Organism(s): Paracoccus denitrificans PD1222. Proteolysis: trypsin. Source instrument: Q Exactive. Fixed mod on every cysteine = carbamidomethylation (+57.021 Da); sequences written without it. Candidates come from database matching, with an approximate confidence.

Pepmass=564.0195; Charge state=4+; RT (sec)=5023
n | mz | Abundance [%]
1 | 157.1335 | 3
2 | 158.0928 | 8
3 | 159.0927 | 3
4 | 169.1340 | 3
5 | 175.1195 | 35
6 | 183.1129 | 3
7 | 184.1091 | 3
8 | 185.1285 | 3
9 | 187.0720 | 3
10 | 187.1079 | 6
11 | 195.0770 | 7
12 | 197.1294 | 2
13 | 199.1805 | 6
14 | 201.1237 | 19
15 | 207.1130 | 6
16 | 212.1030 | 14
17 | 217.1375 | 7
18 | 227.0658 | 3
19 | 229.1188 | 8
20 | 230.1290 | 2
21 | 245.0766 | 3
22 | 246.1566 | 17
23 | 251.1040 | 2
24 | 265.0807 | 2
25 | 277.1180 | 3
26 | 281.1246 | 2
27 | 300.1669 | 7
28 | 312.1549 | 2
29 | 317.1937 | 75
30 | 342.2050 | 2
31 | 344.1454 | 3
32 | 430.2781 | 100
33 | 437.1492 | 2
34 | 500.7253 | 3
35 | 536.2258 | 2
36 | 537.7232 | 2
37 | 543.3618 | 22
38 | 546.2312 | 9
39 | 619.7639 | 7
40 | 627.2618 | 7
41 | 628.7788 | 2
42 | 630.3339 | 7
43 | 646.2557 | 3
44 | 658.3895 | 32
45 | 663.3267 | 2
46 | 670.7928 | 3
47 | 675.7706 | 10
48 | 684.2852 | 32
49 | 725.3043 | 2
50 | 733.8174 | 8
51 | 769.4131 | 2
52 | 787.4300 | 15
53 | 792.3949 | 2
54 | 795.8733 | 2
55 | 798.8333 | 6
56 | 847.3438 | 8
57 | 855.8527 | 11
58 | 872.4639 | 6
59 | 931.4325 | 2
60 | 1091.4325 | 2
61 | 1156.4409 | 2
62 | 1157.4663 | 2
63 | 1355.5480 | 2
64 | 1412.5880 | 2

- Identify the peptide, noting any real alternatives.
  NPSGGIHHMCFEVEDILAAR
P(correct): 99%

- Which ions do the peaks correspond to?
  175.1195,y1 +R
246.1566,y2 +A
317.1937,y3 +A
430.2781,y4 +L
543.3618,y5 +I
658.3895,y6 +D
787.4300,y7 +E
795.8733,y13++
212.1030,b2 +NP
663.3267,b7
546.2312,b10++ +HMC
619.7639,b11++ +F
684.2852,b12++ +E
733.8174,b13++ +V
855.8527,b15++ +ED
158.0928,y1-NH3
300.1669,y3-NH3
769.4131,y7-H2O
195.0770,b2-NH3
281.1246,b3-H2O
675.7706,b12-NH3++
725.3043,b13-NH3++
847.3438,b15-NH3++
184.1091,a2
157.1335,int LA-CO
185.1285,int LA
201.1237,int EV-CO
227.0658,int ED-H2O
229.1188,int EV
245.0766,int ED
277.1180,int FE
342.2050,int DIL
344.1454,int VED
437.1492,int CFE

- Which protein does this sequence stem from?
  methylmalonyl-CoA epimerase (Pden_2178, A1B426), residues 72 to 91.